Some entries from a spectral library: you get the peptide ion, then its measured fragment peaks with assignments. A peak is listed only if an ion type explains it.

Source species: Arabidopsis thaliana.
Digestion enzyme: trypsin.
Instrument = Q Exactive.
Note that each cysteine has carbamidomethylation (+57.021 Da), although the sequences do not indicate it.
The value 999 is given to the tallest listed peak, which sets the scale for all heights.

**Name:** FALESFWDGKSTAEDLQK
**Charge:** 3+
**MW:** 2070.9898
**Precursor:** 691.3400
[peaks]
388.257 : 137 = y3 | 503.286 : 104 = y4 | 538.784 : 82 = y10²⁺
596.296 : 120 = y11²⁺ | 632.329 : 81 = y5 | 680.830 : 72 = y12-NH3²⁺
689.335 : 378 = y12²⁺ | 703.369 : 136 = y6 | 762.876 : 253 = y13²⁺
804.422 : 173 = y7 | 806.381 : 832 = y14²⁺ | 861.903 : 278 = y15-H2O²⁺
870.909 : 644 = y15²⁺ | 873.431 : 70 = y8-H2O | 891.445 : 582 = y8
918.445 : 144 = y16-H2O²⁺ | 927.451 : 999 = y16²⁺ | 962.972 : 408 = y17²⁺
1019.540 : 87 = y9 | 1076.563 : 588 = y10 | 1174.559 : 139 = y11-NH3
1191.586 : 636 = y11 | 1377.664 : 502 = y12
Estimated confidence: 0.99

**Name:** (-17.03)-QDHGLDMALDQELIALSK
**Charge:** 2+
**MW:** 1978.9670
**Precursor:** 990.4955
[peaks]
364.122 : 212 = b3 | 506.238 : 219 = a5 | 534.238 : 245 = b5
649.264 : 657 = b6 | 668.778 : 185 = b12²⁺ | 780.295 : 313 = b7
851.336 : 298 = b8 | 1079.438 : 333 = b10 | 1336.545 : 887 = b12
1449.631 : 999 = b13 | 1562.723 : 460 = b14
Estimated confidence: 0.99